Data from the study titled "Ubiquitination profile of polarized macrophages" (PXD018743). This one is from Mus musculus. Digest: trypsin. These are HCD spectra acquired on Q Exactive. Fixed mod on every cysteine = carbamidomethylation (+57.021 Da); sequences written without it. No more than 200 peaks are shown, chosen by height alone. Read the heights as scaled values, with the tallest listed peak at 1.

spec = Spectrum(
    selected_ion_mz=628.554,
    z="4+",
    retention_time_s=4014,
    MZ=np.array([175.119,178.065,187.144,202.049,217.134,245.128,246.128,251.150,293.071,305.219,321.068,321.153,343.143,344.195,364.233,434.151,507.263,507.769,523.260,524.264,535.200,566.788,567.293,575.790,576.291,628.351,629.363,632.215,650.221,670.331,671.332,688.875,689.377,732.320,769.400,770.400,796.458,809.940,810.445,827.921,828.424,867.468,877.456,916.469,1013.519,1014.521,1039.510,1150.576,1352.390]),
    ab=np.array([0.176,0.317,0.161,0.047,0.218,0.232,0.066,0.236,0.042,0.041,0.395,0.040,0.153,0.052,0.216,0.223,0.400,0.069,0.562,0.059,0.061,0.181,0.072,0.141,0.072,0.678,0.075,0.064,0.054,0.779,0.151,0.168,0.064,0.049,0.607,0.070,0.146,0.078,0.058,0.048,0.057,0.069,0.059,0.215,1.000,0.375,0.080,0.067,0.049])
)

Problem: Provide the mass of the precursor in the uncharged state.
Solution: (m/z − 1.00728) × 4 = 2510.187 Da.

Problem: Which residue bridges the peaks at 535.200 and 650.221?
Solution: The step is 115.021; aspartate (D) has residue mass 115.027 and matches it.

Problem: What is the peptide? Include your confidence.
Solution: CCLTDENK(+114.04)LLHPFVFGQYR, confident

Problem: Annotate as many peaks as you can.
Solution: y_1 (175.119) | y_4 (523.260) | y_5 (670.331) | y_6 (769.400) | y_7 (916.469) | y_8 (1013.519) | y_8++ (507.263) | y_9 (1150.576) | y_9++ (575.790) | y_11++ (688.875) | y_12++ (809.940) | b_2 (321.068) | b_3 (434.151) | b_4 (535.200) | b_5 (650.221) | y_2-NH3 (321.153) | b_5-H2O (632.215) | a_2 (293.071) | internal PF-CO (217.134) | internal PF (245.128) | internal LH (251.150) | internal PFV (344.195) | internal LLH (364.233) | y_4 iso1 (524.264) | y_9++ iso1 (576.291) | y_5 iso1 (671.332) | y_11++ iso1 (689.377) | y_6 iso1 (770.400) | y_12++ iso1 (810.445) | y_8 iso1 (1014.521)